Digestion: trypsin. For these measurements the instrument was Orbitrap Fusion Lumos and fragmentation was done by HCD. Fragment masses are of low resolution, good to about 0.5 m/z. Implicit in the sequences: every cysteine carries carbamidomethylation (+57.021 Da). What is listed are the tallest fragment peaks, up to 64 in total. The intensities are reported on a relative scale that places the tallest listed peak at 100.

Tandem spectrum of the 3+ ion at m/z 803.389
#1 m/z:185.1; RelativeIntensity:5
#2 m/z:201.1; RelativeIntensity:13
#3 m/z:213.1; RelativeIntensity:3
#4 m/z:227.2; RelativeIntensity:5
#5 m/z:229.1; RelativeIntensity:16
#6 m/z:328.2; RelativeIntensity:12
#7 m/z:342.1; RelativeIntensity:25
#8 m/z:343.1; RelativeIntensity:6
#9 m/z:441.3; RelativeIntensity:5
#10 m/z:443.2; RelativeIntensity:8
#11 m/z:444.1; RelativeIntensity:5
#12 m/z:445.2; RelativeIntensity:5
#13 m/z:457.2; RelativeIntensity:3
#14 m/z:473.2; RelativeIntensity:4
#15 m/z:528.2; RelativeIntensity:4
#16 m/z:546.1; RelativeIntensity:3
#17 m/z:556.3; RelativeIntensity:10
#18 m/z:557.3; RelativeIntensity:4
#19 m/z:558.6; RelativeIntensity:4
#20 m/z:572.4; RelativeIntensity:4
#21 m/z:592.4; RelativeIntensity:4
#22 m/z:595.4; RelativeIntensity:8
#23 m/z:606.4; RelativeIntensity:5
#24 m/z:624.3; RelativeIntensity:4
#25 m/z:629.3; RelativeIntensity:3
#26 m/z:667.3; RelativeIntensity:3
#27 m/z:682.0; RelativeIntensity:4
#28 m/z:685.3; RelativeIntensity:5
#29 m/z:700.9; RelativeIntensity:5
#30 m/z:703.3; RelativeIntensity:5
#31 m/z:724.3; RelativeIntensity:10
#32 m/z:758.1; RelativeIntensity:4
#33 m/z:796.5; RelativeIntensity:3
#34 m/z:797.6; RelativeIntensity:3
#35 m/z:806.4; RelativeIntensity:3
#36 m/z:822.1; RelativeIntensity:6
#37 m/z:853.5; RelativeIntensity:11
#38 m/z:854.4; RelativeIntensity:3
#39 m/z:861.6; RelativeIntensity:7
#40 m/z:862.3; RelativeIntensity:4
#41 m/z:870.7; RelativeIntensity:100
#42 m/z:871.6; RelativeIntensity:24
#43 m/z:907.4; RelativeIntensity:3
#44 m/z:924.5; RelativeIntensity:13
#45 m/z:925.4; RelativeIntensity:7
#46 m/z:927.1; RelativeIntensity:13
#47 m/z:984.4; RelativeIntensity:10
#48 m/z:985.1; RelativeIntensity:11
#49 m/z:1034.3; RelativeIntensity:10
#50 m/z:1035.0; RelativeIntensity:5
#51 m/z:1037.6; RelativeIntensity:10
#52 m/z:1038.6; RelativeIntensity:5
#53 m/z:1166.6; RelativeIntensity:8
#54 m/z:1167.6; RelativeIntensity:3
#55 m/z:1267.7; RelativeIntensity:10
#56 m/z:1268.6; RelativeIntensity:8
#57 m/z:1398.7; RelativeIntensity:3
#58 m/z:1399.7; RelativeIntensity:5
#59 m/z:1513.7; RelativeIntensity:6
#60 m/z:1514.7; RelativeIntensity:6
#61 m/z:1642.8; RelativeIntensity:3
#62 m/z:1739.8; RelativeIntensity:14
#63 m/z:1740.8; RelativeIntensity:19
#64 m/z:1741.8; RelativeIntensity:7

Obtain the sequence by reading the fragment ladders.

Neutral mass 2407.145 Da (precursor m/z 803.389, 3+).

Start at 19.018 (water plus a proton) and follow the y series from the C-terminus:
y ion 595.4: +576.4 = a stretch of undetermined residues
y ion 724.3: +128.9 = E
y ion 853.5: +129.2 = E
y ion 924.5: +71.0 = A
y ion 1037.6: +113.1 = L/I
y ion 1166.6: +129.0 = E
y ion 1267.7: +101.1 = T
y ion 1398.7: +131.0 = M
y ion 1513.7: +115.0 = D
y ion 1642.8: +129.1 = E
y ion 1739.8: +97.0 = P
The last y ion falls 668.4 short of MH+, which corresponds to a stretch of undetermined residues

Here is the b series, read from the N-terminus and starting from a proton (1.007):
b2 229.1: +228.1 = a gap consistent with D + L/I, or E + V, or M + P, or N + N
b3 342.1: +113.0 = L/I
b4 441.3: +99.2 = V
b5 556.3: +115.0 = D

Across the two ladders, b 556.3 to the complement of y 1739.8: 113.1 = L/I

Reading, N- to C-terminus: [228.1]LVDLPEDMTELAEE[576.4] (unresolved stretches are given as masses). Read L as L or I.

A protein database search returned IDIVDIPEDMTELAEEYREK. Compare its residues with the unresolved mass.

Gap 228.1 -> ID (228.111)
Gap 576.4 -> YREK (576.302)
Peptide mass: 2407.146 Da (calculated).

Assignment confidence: 0.99
Matched peaks: 201.1 a2; 229.1 b2; 342.1 b3; 441.3 b4; 556.3 b5; 557.3 b5 iso1; 595.4 y4; 724.3 y5; 822.1 y13^2+; 853.5 y6; 854.4 y6 iso1; 870.7 y14^2+; 924.5 y7; 925.4 y7 iso1; 927.1 y15^2+; 984.4 y16^2+; 1034.3 y17^2+; 1037.6 y8; 1038.6 y8 iso1; 1166.6 y9; 1167.6 y9 iso1; 1267.7 y10; 1268.6 y10 iso1; 1398.7 y11; 1513.7 y12; 1514.7 y12 iso1; 1642.8 y13; 1739.8 y14